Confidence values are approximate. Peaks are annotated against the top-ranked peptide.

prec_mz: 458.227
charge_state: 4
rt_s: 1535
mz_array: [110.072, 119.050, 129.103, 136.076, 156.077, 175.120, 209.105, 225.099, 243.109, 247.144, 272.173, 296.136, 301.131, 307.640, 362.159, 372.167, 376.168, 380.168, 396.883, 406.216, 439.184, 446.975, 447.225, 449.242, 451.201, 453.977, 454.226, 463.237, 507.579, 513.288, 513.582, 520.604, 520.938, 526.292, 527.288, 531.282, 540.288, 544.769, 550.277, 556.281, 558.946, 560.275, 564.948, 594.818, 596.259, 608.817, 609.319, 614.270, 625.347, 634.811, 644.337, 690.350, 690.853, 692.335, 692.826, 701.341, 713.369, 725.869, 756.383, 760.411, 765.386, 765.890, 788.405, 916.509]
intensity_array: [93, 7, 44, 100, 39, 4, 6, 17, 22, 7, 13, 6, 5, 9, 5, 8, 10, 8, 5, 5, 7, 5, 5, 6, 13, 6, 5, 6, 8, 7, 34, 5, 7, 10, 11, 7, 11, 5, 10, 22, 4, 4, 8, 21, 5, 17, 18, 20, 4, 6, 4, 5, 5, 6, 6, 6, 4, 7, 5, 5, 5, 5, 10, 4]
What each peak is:
156.077,y1
243.109,y2
380.168,y3
451.201,y4
614.270,y5
307.640,y5^2+
376.168,y6^2+
513.582,y13^3+
556.281,y14^3+
406.216,b3
916.509,b8
540.288,b9^2+
608.817,b10^2+
690.350,b11^2+
725.869,b12^2+
558.946,b14^3+
225.099,y2-18
362.159,y3-18
596.259,y5-18
531.282,b9-18^2+
453.977,p-17^4+
209.105,AH internal
296.136,AHS internal
301.131,YH internal
372.167,HYA internal
110.072,imm. H
136.076,imm. Y
454.226,p-17^4+ isotope
609.319,b10^2+ isotope
690.853,b11^2+ isotope
Candidate sequences: {"YKNRPGLSYHYAHSH": "99%"}
PTMs: none; Formula: C83H116N26O22; Theoretical neutral mass: 1828.8757 Da; Bonds covered: 10 of 14; Source protein: Zinc finger protein ubi-d4 (DPF2, Q92785); Organism: Homo sapiens; Measured neutral mass: 1828.879 Da; Residues the ladder does not order: R4-S8

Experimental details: Sample origin: Homo sapiens. For these spectra the fragmentation method was HCD.